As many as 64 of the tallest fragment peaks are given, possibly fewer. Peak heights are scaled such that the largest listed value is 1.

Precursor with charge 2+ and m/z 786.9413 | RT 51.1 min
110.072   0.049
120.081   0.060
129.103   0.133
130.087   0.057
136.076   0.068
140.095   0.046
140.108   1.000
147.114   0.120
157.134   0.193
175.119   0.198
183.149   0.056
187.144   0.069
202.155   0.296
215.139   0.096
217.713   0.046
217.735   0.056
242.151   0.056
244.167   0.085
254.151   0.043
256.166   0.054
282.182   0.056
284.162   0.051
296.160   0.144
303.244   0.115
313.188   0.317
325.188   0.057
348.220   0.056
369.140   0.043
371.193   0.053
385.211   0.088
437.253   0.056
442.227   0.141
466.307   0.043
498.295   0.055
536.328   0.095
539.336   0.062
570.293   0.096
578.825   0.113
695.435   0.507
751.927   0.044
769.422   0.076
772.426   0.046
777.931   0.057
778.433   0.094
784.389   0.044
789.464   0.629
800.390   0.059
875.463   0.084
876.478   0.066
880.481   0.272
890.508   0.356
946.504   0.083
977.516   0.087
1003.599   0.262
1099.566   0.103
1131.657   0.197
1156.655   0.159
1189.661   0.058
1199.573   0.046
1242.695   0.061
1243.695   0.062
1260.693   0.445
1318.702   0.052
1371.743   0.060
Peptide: K(prop)QEQLTPGVVYVR (90%)
Modifications: propionylation on K1
Formula: C71H117N19O21
Calculated monoisotopic mass: 1571.8671 Da
Bond coverage: 8 of 12
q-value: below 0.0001
Precursor neutral mass: 1571.868 Da
Annotated peaks:
110.072   0.049 = unassigned
120.081   0.060 = unassigned
129.103   0.133 = unassigned
130.087   0.057 = unassigned
136.076   0.068 = Y immonium
140.095   0.046 = unassigned
140.108   1.000 = unassigned
147.114   0.120 = unassigned
157.134   0.193 = a1
175.119   0.198 = y1
183.149   0.056 = unassigned
187.144   0.069 = internal LT-28
202.155   0.296 = unassigned
215.139   0.096 = internal LT
217.713   0.046 = unassigned
217.735   0.056 = unassigned
242.151   0.056 = internal QL
244.167   0.085 = unassigned
254.151   0.043 = internal PGV
256.166   0.054 = internal GVV
282.182   0.056 = unassigned
284.162   0.051 = unassigned
296.160   0.144 = b2-17
303.244   0.115 = unassigned
313.188   0.317 = b2
325.188   0.057 = unassigned
348.220   0.056 = unassigned
369.140   0.043 = unassigned
371.193   0.053 = internal EQL
385.211   0.088 = unassigned
437.253   0.056 = y3
442.227   0.141 = b3
466.307   0.043 = unassigned
498.295   0.055 = unassigned
536.328   0.095 = y4
539.336   0.062 = unassigned
570.293   0.096 = b4
578.825   0.113 = unassigned
695.435   0.507 = unassigned
751.927   0.044 = unassigned
769.422   0.076 = unassigned
772.426   0.046 = y7-17
777.931   0.057 = p-18(2+)
778.433   0.094 = p-17(2+)
784.389   0.044 = unassigned
789.464   0.629 = y7
800.390   0.059 = unassigned
875.463   0.084 = unassigned
876.478   0.066 = unassigned
880.481   0.272 = unassigned
890.508   0.356 = y8
946.504   0.083 = unassigned
977.516   0.087 = unassigned
1003.599   0.262 = y9
1099.566   0.103 = unassigned
1131.657   0.197 = y10
1156.655   0.159 = unassigned
1189.661   0.058 = unassigned
1199.573   0.046 = unassigned
1242.695   0.061 = y11-18
1243.695   0.062 = y11-18 isotope
1260.693   0.445 = y11
1318.702   0.052 = unassigned
1371.743   0.060 = y12-17

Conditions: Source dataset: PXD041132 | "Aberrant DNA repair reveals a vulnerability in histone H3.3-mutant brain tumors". The sample originates from Homo sapiens. Total extracts run on SDS-PAGE; histone and SNAP-H3.3 bands excised, propionylated, trypsin digested, C8 StageTip cleaned; C18 nanoLC 50-min gradient, Q Exactive HF DDA top10. Recorded for this sample: strain: U2OS; material: cells (histone gel bands from total extract). Proteolytic enzyme: trypsin. The peptide ions were fragmented by HCD; the mass spectrometer was Q Exactive HF.